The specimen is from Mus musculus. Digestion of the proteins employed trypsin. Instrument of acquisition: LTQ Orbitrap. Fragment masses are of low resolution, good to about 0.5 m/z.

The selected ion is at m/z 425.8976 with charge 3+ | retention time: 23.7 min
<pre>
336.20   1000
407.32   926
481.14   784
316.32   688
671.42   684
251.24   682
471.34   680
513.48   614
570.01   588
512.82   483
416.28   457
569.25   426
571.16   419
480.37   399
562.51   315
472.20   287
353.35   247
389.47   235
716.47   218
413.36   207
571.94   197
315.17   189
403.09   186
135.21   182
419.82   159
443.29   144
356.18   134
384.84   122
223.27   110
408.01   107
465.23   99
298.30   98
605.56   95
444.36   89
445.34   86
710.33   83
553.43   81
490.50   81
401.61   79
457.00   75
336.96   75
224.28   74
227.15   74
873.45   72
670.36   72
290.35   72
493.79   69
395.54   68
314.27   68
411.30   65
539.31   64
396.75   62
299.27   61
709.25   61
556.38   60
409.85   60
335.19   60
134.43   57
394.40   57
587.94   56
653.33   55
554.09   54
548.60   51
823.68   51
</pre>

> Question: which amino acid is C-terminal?
Residue: lysine (K).

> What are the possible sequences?
1) HLGYK(+6)PEEYK(+6) (almost certain)

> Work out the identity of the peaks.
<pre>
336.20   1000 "y5++"
407.32   926 "b7-H2O++"
481.14   784 "b8++"
316.32   688 "y2+"
671.42   684 "y5+"
251.24   682 "b2+"
471.34   680 "b4+"
513.48   614 "y8++"
570.01   588 "y9++"
512.82   483 "none"
416.28   457 "b7++"
569.25   426 "none"
571.16   419 "none"
480.37   399 "none"
562.51   315 "b9++"
472.20   287 "b4+ 13C"
353.35   247 "none"
389.47   235 "none"
716.47   218 "none"
413.36   207 "none"
571.94   197 "none"
315.17   189 "none"
403.09   186 "none"
135.21   182 "y1-H2O+"
419.82   159 "none"
443.29   144 "a4+"
356.18   134 "none"
384.84   122 "none"
223.27   110 "a2+ or y3++"
408.01   107 "none"
465.23   99 "none"
298.30   98 "y2-H2O+"
605.56   95 "b5+"
444.36   89 "none"
445.34   86 "none"
710.33   83 "none"
553.43   81 "b9-H2O++"
490.50   81 "none"
401.61   79 "none"
457.00   75 "none"
336.96   75 "none"
224.28   74 "none"
227.15   74 "none"
873.45   72 "none"
670.36   72 "none"
290.35   72 "none"
493.79   69 "none"
395.54   68 "none"
314.27   68 "none"
411.30   65 "none"
539.31   64 "none"
396.75   62 "none"
299.27   61 "none"
709.25   61 "none"
556.38   60 "y4-H2O+"
409.85   60 "none"
335.19   60 "none"
134.43   57 "none"
394.40   57 "none"
587.94   56 "none"
653.33   55 "none"
554.09   54 "none"
548.60   51 "none"
823.68   51 "none"
</pre>

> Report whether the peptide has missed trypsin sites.
No, none.

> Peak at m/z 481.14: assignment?
Ion: b8++. m/z: 481.14. Corresponds to the first 8 residues (HLGYKPEE), charge 2+.